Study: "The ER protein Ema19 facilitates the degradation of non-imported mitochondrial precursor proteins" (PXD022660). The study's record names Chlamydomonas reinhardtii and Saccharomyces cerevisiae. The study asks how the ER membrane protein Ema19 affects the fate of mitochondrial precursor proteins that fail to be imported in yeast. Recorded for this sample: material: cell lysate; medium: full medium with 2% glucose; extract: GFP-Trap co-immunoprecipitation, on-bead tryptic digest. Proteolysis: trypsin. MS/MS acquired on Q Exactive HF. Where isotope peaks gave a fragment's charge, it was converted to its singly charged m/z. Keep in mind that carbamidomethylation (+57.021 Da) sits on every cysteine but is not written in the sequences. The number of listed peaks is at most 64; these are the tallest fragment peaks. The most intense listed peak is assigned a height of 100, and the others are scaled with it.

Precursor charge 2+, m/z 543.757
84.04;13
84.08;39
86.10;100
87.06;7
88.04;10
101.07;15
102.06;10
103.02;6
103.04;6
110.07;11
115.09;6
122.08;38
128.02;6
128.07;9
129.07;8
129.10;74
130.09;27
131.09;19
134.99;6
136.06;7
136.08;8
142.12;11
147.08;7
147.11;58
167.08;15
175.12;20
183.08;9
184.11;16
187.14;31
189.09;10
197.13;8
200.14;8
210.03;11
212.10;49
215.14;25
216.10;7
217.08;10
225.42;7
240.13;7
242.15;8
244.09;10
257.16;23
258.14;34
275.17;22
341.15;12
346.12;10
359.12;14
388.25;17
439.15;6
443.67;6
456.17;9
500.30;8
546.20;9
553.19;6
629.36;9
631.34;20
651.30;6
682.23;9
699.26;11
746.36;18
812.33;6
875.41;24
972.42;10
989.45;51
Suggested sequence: PNEDNELQK
Posterior probability: 99%
Molecular formula: C44H71N13O19 | Cleavages seen: 7 of 8 | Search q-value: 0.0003 | Source protein: Ubiquitin carboxyl-terminal hydrolase 2 (UBP2, Q01476) | Protein's organism: Saccharomyces cerevisiae | Neutral mass: 1085.499 Da
Annotated peaks: 84.04 immonium E-H2O; 84.08 immonium K-NH3; 86.10 immonium L/I; 87.06 immonium N; 88.04 immonium D; 101.07 immonium Q; 102.06 immonium E; 129.10 y_1-H2O+; 130.09 y_1-NH3+; 147.11 y_1+; 184.11 a_2+; 212.10 b_2+; 216.10 int NE-CO; 242.15 int LQ; 244.09 int NE; 257.16 y_2-H2O+; 258.14 y_2-NH3+; 275.17 y_2+; 341.15 b_3+; 359.12 int NED; 388.25 y_3+; 439.15 b_4-NH3+; 456.17 b_4+; 553.19 b_5-NH3+; 631.34 y_5+; 682.23 b_6-NH3+; 699.26 b_6+; 746.36 y_6+; 812.33 b_7+; 875.41 y_7+; 972.42 y_8-NH3+; 989.45 y_8+